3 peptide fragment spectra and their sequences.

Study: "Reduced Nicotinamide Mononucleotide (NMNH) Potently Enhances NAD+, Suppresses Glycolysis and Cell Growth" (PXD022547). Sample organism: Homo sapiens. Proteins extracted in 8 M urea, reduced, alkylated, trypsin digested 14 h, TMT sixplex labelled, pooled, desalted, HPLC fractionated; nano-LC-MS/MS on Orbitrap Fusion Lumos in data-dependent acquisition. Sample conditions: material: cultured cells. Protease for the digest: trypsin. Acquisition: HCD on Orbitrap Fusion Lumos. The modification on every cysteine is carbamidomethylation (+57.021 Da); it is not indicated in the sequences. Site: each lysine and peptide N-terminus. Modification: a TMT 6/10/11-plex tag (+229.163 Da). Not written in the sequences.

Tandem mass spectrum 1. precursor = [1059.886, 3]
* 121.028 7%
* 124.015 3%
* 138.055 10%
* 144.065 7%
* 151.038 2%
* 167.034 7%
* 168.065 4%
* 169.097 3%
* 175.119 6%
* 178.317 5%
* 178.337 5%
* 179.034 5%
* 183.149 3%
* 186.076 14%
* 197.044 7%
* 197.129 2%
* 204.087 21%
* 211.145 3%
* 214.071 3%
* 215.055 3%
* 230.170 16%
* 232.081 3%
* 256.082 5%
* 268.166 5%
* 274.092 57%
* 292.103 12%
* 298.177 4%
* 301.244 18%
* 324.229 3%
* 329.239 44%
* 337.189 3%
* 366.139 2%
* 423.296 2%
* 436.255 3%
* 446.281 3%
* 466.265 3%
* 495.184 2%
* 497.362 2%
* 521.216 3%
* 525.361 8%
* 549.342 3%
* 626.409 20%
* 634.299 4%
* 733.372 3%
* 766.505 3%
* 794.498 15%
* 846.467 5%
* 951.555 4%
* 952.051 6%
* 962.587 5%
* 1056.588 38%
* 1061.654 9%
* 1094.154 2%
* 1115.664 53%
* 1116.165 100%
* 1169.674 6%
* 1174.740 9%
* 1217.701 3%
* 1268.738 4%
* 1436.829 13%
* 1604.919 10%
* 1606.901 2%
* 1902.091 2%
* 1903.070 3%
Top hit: VPVT[+947.3230]PAPAVIPILVIACDR
P(correct): 0.90
Precursor neutral mass: 3176.636 Da
Residues the ladder does not order: P2-V3, P5-A6, P7-A8, P11-L13, A16-D18
Peak annotations: 138.055 HexNAc fragment oxonium | 144.065 HexNAc fragment oxonium | 168.065 HexNAc-2H2O oxonium | 169.097 PA internal | 175.119 y_1 | 183.149 IP-CO internal | 186.076 HexNAc-H2O oxonium | 197.129 PV internal | 204.087 HexNAc oxonium | 211.145 IP internal | 230.170 intact tag | 268.166 PAV internal | 274.092 NeuAc-H2O oxonium | 292.103 NeuAc oxonium | 298.177 PVT internal | 301.244 a_1 | 324.229 IPI internal | 329.239 b_1 | 337.189 PAPA internal | 366.139 HexHexNAc oxonium | 423.296 VIPI internal | 436.255 PAPAV internal | 466.265 PVTPA internal | 497.362 a_3 | 521.216 y_4 | 525.361 b_3 | 549.342 PAPAVI internal | 626.409 b_4 | 634.299 y_5 | 733.372 y_6 | 766.505 a_6 | 794.498 b_6 | 951.555 y_18²⁺ | 952.051 y_18²⁺ iso1 | 962.587 b_8 | 1056.588 y_9 | 1061.654 b_9 | 1115.664 Y0²⁺ | 1116.165 Y0²⁺ iso1 | 1169.674 y_10 | 1174.740 b_10 | 1268.738 y_11 | 1436.829 y_13 | 1604.919 y_15 | 1902.091 y_18

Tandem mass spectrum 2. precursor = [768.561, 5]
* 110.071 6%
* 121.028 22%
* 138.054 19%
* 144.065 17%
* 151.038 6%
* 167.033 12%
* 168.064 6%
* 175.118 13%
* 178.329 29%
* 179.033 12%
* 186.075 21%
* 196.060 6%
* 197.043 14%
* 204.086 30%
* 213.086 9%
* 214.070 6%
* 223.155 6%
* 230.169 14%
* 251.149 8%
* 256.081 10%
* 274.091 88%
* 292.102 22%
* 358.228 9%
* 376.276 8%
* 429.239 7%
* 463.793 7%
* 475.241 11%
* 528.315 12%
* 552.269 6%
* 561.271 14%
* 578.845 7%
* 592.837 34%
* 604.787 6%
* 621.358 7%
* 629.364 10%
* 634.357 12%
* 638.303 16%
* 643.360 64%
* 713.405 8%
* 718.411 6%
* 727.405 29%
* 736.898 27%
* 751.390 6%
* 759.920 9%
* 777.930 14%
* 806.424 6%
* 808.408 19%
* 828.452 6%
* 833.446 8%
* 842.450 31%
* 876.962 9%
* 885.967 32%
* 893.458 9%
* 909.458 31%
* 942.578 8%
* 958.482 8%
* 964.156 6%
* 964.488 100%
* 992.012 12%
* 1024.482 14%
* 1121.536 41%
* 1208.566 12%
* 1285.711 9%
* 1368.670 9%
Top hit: GAPNKEETPATESPDTGLYYHR, carrying O-linked sugar of composition HexNAc1Hex1NeuAc2 (+947.323 Da) at an undetermined site
P(correct): 0.90
Precursor neutral mass: 3837.769 Da
Peak annotations: 110.071 immonium H | 138.054 HexNAc fragment oxonium | 144.065 HexNAc fragment oxonium | 168.064 HexNAc-2H2O oxonium | 175.118 y_1 | 186.075 HexNAc-H2O oxonium | 204.086 HexNAc oxonium | 213.086 PD internal | 230.169 intact tag | 274.091 NeuAc-H2O oxonium | 292.102 NeuAc oxonium | 358.228 b_2 | 463.793 b_5²⁺ | 475.241 y_3 | 528.315 b_6²⁺ | 552.269 y_9-H2O²⁺ | 561.271 y_9²⁺ | 592.837 b_7²⁺ | 604.787 y_10²⁺ | 634.357 b_8-H2O²⁺ | 638.303 y_4 | 643.360 b_8²⁺ | 727.405 b_10²⁺ | 751.390 y_5 | 777.930 b_11²⁺ | 808.408 y_6 | 833.446 b_12-H2O²⁺ | 842.450 b_12²⁺ | 876.962 b_13-H2O²⁺ | 885.967 b_13²⁺ | 909.458 y_7 | 964.488 Y0³⁺ | 992.012 b_15²⁺ | 1024.482 y_8 | 1121.536 y_9 | 1208.566 y_10 | 1285.711 b_8

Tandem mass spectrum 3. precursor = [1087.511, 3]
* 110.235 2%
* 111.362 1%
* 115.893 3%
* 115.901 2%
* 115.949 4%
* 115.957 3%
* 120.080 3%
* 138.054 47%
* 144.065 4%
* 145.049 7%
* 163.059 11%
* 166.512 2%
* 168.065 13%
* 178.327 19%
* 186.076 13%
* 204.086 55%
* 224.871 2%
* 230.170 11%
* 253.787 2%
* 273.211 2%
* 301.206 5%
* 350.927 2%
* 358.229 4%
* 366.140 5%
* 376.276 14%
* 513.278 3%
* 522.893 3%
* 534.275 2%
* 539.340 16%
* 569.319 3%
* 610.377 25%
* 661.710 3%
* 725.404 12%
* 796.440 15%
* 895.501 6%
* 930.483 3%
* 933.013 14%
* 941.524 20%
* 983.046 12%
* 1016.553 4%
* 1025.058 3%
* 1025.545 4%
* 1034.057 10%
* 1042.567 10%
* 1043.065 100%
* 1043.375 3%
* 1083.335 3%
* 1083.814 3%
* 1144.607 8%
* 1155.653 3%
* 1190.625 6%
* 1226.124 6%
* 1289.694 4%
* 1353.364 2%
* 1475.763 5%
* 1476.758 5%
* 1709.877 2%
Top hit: AGPN[+1378.4757]GTLFVADAYK
P(correct): 0.90
Precursor neutral mass: 3259.511 Da
Residues the ladder does not order: P3-N4, G5-T6
Peak annotations: 120.080 immonium F | 138.054 HexNAc fragment oxonium | 144.065 HexNAc fragment oxonium | 168.065 HexNAc-2H2O oxonium | 186.076 HexNAc-H2O oxonium | 204.086 HexNAc oxonium | 230.170 intact tag | 273.211 a_1 | 301.206 b_1 | 358.229 b_2 | 366.140 HexHexNAc oxonium | 376.276 y_1 | 513.278 y_7-NH3²⁺ | 539.340 y_2 | 569.319 b_4 | 610.377 y_3 | 725.404 y_4 | 796.440 y_5 | 895.501 y_6 | 941.524 Y0²⁺ | 1025.545 y_7-NH3 | 1042.567 y_7 | 1043.065 Y1²⁺ | 1144.607 Y2²⁺ | 1155.653 y_8